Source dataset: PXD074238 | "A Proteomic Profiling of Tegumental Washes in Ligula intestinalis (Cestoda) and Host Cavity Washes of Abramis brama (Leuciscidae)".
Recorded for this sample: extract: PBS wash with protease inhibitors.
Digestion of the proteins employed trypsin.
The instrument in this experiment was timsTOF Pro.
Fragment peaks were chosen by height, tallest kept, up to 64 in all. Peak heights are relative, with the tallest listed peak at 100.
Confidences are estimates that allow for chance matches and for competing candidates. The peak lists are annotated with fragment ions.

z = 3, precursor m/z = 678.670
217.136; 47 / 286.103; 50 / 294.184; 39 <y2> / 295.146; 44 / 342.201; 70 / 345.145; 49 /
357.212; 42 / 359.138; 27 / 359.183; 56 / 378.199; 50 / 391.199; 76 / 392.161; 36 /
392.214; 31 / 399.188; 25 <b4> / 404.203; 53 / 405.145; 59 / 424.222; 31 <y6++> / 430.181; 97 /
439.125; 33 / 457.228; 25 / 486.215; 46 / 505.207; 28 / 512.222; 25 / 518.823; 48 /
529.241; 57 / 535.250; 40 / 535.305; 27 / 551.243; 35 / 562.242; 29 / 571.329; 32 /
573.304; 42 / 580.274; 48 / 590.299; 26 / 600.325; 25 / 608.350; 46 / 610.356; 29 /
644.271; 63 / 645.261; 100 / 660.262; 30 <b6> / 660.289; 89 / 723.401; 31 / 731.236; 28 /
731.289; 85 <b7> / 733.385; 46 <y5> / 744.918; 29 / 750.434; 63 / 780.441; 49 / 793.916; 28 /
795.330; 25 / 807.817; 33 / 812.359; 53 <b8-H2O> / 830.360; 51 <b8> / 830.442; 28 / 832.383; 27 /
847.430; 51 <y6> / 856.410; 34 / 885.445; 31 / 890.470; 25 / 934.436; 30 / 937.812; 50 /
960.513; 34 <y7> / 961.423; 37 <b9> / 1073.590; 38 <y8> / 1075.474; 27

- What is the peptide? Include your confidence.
    SVDPNM[Oxidation]AVMLLNYLYFK, very strong

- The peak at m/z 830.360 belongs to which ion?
  Ion: b8. m/z: 830.360. Corresponds to the first 8 residues (SVDPNMAV), charge 1+.

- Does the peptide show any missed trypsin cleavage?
  The peptide contains none.

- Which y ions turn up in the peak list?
  y2, y5, y6, y7 and y8.